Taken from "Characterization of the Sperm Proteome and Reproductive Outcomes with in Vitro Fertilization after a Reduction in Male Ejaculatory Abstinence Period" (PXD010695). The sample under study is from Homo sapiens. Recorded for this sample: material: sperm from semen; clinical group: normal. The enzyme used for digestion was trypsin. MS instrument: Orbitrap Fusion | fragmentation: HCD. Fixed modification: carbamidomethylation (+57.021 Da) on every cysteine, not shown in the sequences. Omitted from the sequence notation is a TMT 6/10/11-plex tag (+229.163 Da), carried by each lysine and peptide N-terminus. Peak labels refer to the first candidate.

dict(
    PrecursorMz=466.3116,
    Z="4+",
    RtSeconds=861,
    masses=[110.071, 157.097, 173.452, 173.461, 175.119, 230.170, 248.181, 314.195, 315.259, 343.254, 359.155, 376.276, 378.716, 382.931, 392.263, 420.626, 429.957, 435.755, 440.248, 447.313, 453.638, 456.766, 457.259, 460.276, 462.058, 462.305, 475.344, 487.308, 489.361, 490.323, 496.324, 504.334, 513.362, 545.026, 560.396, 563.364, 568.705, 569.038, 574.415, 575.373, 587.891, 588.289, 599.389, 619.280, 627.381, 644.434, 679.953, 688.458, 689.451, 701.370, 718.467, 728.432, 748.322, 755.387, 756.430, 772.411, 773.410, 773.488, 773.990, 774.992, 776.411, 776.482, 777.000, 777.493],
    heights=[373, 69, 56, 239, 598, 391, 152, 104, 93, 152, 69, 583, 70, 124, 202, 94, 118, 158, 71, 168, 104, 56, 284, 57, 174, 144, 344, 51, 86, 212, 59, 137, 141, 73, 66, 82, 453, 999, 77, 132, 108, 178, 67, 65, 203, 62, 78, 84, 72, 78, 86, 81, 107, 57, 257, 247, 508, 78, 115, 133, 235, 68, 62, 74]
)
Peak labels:
376.276 y1
504.334 y2
575.373 y3
688.458 y4
587.891 b4^2
392.263 b4^3
644.434 b5^2
429.957 b5^3
679.953 b6^2
453.638 b6^3
496.324 b7^3
487.308 y2-NH3
462.058 p-NH3^4
230.170 tag ion
462.305 p-NH3^4 M+1
Peptide call: KKTELAQK (0.90)
From protein: IST1 homolog (IST1, P53990) | Protein's organism: Homo sapiens | Measured neutral mass: 1861.217 Da | Order not fixed by the main ion series: K1-E4